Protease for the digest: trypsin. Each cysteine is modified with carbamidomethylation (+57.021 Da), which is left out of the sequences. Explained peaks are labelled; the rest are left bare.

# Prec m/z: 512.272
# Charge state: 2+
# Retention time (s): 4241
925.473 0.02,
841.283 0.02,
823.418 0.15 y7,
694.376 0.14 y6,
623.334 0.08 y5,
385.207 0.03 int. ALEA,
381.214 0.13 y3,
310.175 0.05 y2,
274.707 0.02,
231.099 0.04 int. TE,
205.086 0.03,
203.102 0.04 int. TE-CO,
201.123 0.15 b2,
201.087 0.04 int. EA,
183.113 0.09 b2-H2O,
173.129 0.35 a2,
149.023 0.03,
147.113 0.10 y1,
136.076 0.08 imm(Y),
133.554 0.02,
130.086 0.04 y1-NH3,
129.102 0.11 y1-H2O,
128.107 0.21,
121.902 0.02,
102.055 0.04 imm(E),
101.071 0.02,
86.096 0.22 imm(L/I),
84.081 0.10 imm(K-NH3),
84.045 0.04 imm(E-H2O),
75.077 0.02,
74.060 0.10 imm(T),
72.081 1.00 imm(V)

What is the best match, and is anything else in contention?
#1 VTEALEAYK (prob. 0.99)

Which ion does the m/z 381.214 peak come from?
The ion observed at m/z 381.214 is y3. It represents the last 3 residues (AYK), charge 1+.

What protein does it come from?
3,4-dihydroxy-2-butanone 4-phosphate synthase (ribB, O25484, Helicobacter pylori), residues 6 to 14.